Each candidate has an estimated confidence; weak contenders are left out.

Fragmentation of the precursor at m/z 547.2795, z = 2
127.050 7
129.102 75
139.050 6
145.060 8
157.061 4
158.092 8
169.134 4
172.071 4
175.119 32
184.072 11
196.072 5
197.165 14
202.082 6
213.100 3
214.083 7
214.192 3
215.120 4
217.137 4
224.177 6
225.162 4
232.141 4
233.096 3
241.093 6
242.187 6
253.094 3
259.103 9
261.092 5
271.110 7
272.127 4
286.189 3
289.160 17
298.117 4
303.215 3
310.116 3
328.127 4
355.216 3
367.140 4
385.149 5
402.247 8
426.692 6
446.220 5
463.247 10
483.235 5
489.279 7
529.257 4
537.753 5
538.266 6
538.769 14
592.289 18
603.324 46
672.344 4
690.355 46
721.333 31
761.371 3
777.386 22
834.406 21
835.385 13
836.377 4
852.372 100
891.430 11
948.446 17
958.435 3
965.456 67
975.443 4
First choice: KLMEEC[+57.0215]KR (confidence 0.99)
Theoretical neutral mass: 1092.5420 Da
Precursor error: +2.2 ppm
Bond coverage: 7 of 7
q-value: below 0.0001
Protein: Vesicle-associated membrane protein-associated protein A (VAPA, Q9P0L0)
Residues: 174-181
Species: Homo sapiens
Neutral mass: 1092.544 Da
Stretches of unproven order: none
Ion assignments: {"175.119": "y1", "303.215": "y2", "463.247": "y3", "592.289": "y4", "721.333": "y5", "852.372": "y6", "426.692": "y6²⁺", "965.456": "y7", "483.235": "y7²⁺", "242.187": "b2", "158.092": "y1-NH3", "286.189": "y2-NH3", "446.220": "y3-NH3", "224.177": "b2-H2O", "225.162": "b2-NH3", "355.216": "b3-H2O", "214.192": "a2", "538.769": "precursor-NH3²⁺", "233.096": "internal-ME-CO", "261.092": "internal-ME"}

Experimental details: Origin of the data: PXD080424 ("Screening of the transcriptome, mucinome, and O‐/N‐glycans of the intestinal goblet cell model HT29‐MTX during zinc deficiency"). The sample is from Homo sapiens. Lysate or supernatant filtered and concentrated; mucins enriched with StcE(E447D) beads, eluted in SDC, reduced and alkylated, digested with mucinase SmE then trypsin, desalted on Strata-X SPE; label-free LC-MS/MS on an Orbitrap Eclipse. The protease here was trypsin. The fragmentation method was HCD, and the measurements were made on Orbitrap Eclipse.